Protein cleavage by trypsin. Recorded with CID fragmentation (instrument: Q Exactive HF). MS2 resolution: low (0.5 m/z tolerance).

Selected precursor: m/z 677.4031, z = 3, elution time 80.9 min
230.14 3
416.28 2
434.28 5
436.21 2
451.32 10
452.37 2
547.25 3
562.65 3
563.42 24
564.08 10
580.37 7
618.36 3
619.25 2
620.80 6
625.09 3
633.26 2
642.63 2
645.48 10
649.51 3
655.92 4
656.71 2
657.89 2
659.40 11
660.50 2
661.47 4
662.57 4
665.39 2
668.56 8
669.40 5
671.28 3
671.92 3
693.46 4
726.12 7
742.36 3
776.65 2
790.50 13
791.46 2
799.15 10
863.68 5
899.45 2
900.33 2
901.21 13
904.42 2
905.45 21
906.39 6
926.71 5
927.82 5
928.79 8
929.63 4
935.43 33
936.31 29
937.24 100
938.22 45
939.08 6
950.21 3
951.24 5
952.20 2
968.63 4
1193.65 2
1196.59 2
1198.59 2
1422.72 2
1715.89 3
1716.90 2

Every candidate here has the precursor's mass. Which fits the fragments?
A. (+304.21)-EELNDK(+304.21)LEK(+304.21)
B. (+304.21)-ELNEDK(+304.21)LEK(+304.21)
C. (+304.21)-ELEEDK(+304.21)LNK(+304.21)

B

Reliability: 99%
Peaks accounted for: 451.32 [y1] | 580.37 [y2] | 693.46 [y3] | 563.42 [y4++] | 620.80 [y5++] | 742.36 [y7++] | 799.15 [y8++] | 434.28 [b1] | 547.25 [b2] | 661.47 [b3] | 905.45 [b5] | 726.12 [b7++] | 790.50 [b4 or b8++] | 452.37 [y1 isotope] | 906.39 [b5 isotope]